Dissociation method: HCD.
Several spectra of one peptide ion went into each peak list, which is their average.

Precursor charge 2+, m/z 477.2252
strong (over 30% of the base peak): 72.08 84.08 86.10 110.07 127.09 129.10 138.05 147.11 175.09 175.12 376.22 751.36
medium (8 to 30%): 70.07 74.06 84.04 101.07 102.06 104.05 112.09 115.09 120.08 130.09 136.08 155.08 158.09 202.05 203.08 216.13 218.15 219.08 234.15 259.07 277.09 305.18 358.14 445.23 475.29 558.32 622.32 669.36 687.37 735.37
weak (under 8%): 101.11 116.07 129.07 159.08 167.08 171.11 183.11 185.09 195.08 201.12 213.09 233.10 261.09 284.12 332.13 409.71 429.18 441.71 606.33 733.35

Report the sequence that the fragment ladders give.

For the precursor at m/z 477.2252 in charge state 2+, the neutral mass is 952.436 Da.

y series, C-terminal residue first, counted from water plus a proton (19.018):
y1 147.11: +128.09 = K
y2 234.15: +87.04 = S
y3 305.18: +71.03 = A
y4 376.22: +71.04 = A
y5 475.29: +99.07 = V
y6 622.32: +147.03 = M(+15.99)
y7 751.36: +129.04 = E
Gap between the last y ion and the whole peptide (MH+): 202.08 = perhaps A + M, or C + V, or T + T (order unknown)

b series, read from the N-terminus, beginning at a proton (1.007):
b2 203.08: +202.07 = perhaps A + M, or C + V, or D + S (order unknown)
b3 332.13: +129.05 = E

Reading, N- to C-terminus: <202.07>EM(+15.99)VAASK (unresolved stretches are given as masses).

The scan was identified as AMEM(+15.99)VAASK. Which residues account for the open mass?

- AM: calculated 202.078, observed 202.07
Total: 952.436 Da calculated, 952.436 Da from the precursor.

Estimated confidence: firm, 98%
Fragment ions: 129.10 = y1-H2O | 175.09 = a2 | 84.08 = imm K-NH3 | 147.11 = y1 | 72.08 = imm V | 376.22 = y4 | 751.36 = y7 | 234.15 = y2 | 687.37 = y7-CH4SO | 130.09 = y1-NH3 | 475.29 = y5 | 84.04 = imm E-H2O | 305.18 = y3 | 203.08 = b2 | 102.06 = imm E | 104.05 = imm M | 622.32 = y6 | 445.23 = precursor-CH4SO(2+) | 558.32 = y6-CH4SO | 216.13 = y2-H2O | 409.71 = y8-CH4SO(2+) | 733.35 = y7-H2O | 441.71 = y8(2+) | 332.13 = b3 | 101.11 = imm K